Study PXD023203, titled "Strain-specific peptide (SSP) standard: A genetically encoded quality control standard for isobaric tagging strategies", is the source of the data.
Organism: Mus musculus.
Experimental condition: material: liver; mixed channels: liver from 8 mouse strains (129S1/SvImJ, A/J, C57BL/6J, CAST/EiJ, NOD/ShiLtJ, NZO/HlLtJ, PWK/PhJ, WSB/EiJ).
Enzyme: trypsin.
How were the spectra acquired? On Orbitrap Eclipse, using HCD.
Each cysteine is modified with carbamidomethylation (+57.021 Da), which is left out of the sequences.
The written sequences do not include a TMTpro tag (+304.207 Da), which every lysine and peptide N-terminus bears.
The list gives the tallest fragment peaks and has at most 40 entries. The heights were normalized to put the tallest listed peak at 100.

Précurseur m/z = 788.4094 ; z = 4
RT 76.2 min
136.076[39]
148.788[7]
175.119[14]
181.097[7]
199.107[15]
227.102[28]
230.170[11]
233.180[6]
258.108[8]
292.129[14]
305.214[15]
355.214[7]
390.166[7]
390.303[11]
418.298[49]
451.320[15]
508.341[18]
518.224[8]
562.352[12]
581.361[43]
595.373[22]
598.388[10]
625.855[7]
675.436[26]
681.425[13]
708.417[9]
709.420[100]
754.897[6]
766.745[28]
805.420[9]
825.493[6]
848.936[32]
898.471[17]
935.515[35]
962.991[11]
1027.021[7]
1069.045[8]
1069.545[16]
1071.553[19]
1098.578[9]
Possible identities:
  LYQPEYQEVSTEEQREEISGK, confident
Formula: C125[13C]14H218N30[15N]4O48; Monoisotopic mass: 3149.6014 Da; Intensity explained: 74%; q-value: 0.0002; From protein: Hypoxia up-regulated protein 1 (Hyou1, Q9JKR6); Location: 754-774; Protein's organism: Mus musculus; Neutral mass: 3149.608 Da
Labelled peaks:
136.076	Imm-Y
199.107	internal-PE-CO
227.102	internal-PE
258.108	internal-QE
292.129	internal-YQ
305.214	cleaved tag
390.166	internal-PEY
390.303	a1
418.298	b1
451.320	y1
508.341	y2
518.224	internal-YQPE
581.361	b2
595.373	y3
625.855	y8^2
681.425	a3
709.420	b3
754.897	y10^2
805.420	y11^2
848.936	y12^2
898.471	y13^2
935.515	b5
962.991	y14^2
1027.021	y15^2
1098.578	b6